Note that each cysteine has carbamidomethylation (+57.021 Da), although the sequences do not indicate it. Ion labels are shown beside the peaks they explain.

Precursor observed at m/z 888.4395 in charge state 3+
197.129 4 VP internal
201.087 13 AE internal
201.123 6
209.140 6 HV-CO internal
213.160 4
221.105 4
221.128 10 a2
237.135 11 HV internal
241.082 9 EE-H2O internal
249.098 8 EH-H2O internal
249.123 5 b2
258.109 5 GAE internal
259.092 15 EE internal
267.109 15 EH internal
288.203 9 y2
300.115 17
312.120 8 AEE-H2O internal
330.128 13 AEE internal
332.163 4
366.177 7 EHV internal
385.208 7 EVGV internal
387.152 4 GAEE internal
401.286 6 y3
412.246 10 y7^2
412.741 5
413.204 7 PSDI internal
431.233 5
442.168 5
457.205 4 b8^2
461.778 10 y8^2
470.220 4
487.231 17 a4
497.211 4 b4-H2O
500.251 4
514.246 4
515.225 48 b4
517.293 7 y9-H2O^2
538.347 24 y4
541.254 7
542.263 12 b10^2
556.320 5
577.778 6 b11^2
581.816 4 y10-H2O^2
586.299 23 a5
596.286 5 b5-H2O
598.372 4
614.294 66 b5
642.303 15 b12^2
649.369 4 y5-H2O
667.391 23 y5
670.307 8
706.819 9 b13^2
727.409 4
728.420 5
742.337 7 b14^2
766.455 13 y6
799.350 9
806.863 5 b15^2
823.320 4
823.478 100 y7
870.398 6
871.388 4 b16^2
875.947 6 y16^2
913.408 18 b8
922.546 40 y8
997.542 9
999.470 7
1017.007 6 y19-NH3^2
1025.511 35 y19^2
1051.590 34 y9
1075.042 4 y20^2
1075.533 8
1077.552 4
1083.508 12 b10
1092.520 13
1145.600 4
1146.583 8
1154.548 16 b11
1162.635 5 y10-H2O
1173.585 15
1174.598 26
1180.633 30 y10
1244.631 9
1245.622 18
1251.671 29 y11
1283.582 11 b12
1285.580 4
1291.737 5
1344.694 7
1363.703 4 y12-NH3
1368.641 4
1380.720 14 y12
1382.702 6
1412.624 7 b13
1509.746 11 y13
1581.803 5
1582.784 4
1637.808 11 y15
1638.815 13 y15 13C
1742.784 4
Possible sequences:
1. TFEHVPSDIGAEEAEEVGVEHLLR (0.99)
Modified residues: none | Chemical formula: C116H179N31O41 | Matched intensity: 76% | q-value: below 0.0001 | Precursor neutral mass: 2662.297 Da | Order not shown by the fragments: T1-F2, E3-H4, P6-D8, L23-R24

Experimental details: Protease used: trypsin. Peptide fragmentation: HCD.